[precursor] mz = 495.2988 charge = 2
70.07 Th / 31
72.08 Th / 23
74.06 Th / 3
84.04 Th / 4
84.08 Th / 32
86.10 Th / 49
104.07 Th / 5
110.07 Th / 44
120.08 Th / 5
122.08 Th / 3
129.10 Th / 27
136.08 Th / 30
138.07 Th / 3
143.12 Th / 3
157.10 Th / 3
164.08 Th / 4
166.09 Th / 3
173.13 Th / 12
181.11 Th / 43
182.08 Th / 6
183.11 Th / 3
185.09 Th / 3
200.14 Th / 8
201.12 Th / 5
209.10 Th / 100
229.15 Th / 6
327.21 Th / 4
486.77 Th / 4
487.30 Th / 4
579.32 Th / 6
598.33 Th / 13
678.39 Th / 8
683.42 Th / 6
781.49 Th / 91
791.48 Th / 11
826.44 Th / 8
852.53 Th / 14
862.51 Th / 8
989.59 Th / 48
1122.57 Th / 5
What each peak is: 229.15 y2+ | 781.49 y7+ | 852.53 y8+ | 209.10 b2+ | 181.11 a2+ | 989.59 precursor+ | 157.10 int. SP-CO | 185.09 int. SP | 70.07 Imm-P | 72.08 Imm-V | 86.10 Imm-L/I | 110.07 Imm-H
Plausible peptides:
#1 HAPIRVSPL	0.90
Modified residues: none | Chemical formula: C45H76N14O11 | Calculated monoisotopic mass: 988.5818 Da | Precursor mass error: +1.3 ppm | Matched intensity: 66% | Cleavages seen: 3 of 8 | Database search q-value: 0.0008 | Source protein: Mitogen-activated protein kinase-binding protein 1 (MAPKBP1, O60336) | Location: 1277-1285 | Species: Homo sapiens | Order not shown by the fragments: P3-S7, P8-L9

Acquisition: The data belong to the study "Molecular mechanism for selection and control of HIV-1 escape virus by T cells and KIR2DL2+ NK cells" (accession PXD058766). Organisms in this study: Homo sapiens and Human immunodeficiency virus 1. Proteolytic digestion was not part of the sample preparation. Instrument used: Q Exactive HF.